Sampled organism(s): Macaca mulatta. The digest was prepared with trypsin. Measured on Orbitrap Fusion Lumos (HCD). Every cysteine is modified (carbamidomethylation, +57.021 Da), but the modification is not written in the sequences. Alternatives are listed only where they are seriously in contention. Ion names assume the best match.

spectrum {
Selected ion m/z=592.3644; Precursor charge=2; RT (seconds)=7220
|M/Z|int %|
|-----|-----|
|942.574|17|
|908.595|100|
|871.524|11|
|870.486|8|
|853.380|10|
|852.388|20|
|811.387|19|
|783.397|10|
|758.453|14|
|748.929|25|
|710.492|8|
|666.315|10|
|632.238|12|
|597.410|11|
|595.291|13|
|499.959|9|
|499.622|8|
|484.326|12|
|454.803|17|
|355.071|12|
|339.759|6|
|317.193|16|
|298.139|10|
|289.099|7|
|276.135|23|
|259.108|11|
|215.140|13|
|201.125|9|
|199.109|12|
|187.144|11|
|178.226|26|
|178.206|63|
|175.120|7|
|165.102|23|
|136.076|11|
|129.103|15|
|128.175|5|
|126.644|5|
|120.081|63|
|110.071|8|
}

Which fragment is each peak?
{"175.120": "y1", "484.326": "y4", "597.410": "y5", "710.492": "y6", "908.595": "y8", "454.803": "y8++", "276.135": "b2", "259.108": "b2-NH3", "120.081": "F immonium"}

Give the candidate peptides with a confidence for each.
* FQPTLLVLPR: secure

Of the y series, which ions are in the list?
y1, y4, y5, y6 and y8.

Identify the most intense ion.
That's y8 at m/z 908.595, in other words the last 8 residues (PTLLVLPR), charge 1+.

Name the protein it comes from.
Plasma protease C1 inhibitor (SERPING1, F7F4G6), residues 518 to 527; number of other genes with the same peptide: 1.